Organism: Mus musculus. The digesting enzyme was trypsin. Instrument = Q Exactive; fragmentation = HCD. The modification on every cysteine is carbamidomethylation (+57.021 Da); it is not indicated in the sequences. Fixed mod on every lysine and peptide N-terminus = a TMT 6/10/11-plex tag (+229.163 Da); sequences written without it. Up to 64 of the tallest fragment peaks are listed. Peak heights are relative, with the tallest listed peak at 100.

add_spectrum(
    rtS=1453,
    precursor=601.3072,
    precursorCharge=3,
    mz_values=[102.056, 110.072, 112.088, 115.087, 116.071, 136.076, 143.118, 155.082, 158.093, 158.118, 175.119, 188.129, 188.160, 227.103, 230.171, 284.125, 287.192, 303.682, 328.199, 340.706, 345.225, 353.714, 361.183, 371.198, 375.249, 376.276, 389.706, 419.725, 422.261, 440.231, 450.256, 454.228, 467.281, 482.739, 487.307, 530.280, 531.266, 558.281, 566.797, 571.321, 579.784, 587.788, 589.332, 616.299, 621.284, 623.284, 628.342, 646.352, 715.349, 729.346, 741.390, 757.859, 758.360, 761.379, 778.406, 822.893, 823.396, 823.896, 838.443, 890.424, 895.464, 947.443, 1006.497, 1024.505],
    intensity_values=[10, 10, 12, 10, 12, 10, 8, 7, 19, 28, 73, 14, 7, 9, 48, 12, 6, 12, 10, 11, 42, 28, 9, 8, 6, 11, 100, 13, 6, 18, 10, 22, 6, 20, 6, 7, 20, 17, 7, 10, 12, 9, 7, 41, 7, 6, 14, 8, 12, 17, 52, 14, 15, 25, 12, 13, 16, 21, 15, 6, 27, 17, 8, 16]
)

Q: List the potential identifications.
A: GYRGDEGPP[Oxidation]GPEGLR, 90%

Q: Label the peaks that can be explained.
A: {"175.119": "y1", "345.225": "y3", "571.321": "y5", "628.342": "y6", "741.390": "y7", "371.198": "y7^2+", "838.443": "y8", "419.725": "y8^2+", "895.464": "y9", "1024.505": "y10", "758.360": "y14^2+", "287.192": "b1", "450.256": "b2", "303.682": "b3^2+", "778.406": "b5", "389.706": "b5^2+", "454.228": "b6^2+", "482.739": "b7^2+", "531.266": "b8^2+", "587.788": "b9^2+", "616.299": "b10^2+", "729.346": "b12^2+", "757.859": "b13^2+", "158.093": "y1-NH3", "328.199": "y3-NH3", "1006.497": "y10-H2O", "589.332": "b3-NH3", "646.352": "b4-NH3", "761.379": "b5-NH3", "890.424": "b6-NH3", "947.443": "b7-NH3", "422.261": "a2", "155.082": "GP internal", "227.103": "PE internal", "284.125": "EGP internal", "102.056": "E immonium", "112.088": "R-NH3 immonium", "136.076": "Y immonium", "230.171": "whole tag"}

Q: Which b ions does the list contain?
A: b1, b2, b3, b5, b6, b7, b8, b9, b10, b12 and b13.

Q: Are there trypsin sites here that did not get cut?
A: Number missed: 1, directly after R3.